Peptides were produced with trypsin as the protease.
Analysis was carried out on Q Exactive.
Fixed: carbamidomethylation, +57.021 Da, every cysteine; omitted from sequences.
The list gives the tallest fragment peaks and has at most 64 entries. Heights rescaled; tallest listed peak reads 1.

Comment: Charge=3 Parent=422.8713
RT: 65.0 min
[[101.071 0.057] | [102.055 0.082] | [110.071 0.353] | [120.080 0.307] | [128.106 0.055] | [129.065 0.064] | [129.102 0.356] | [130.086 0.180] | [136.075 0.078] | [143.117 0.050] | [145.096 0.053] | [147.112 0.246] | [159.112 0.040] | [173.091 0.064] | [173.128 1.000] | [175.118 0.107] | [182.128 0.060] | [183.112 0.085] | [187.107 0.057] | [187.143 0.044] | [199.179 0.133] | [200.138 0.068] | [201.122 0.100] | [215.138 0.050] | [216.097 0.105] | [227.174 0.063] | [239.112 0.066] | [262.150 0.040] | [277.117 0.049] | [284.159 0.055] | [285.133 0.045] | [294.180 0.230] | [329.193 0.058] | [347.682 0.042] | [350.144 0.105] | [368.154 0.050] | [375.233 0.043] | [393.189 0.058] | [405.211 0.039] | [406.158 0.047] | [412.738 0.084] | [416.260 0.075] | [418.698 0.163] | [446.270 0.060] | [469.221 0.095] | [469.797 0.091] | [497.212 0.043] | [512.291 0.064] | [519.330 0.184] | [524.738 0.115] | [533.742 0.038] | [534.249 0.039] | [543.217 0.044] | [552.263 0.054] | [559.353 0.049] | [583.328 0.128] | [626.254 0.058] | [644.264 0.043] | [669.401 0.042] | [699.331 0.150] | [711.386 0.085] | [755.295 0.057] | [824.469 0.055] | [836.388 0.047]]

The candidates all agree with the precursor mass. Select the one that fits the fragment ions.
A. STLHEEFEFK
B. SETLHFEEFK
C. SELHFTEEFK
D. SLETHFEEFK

Answer: D

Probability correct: 0.99
Ion assignments: 102.06 (E immonium) | 110.07 (H immonium) | 120.08 (F immonium) | 129.10 (y1-H2O+) | 130.09 (y1-NH3+) | 147.11 (y1+) | 173.13 (a2+) | 183.11 (b2-H2O+) | 201.12 (b2+) | 239.11 (int. TH) | 277.12 (int. FE) | 285.13 (int. HF) | 294.18 (y2+) | 350.14 (int. ETH-H2O) | 368.15 (int. ETH) | 405.21 (y3-H2O+) | 406.16 (int. FEE) | 418.70 (y6++) | 469.22 (y7++) | 524.74 (y8-H2O++) | 533.74 (y8++) | 534.25 (y4-H2O+) | 543.22 (int. HFEE) | 552.26 (y4+) | 699.33 (y5+) | 836.39 (y6+)
Likely co-fragmented peptide: TNLLLQAHLSR [z=3] - 175.12 (y1+) | 216.10 (b2+) | 262.15 (y2+) | 375.23 (y3+) | 512.29 (y4+) | 583.33 (y5+) | 711.39 (y6+) | 824.47 (y7+)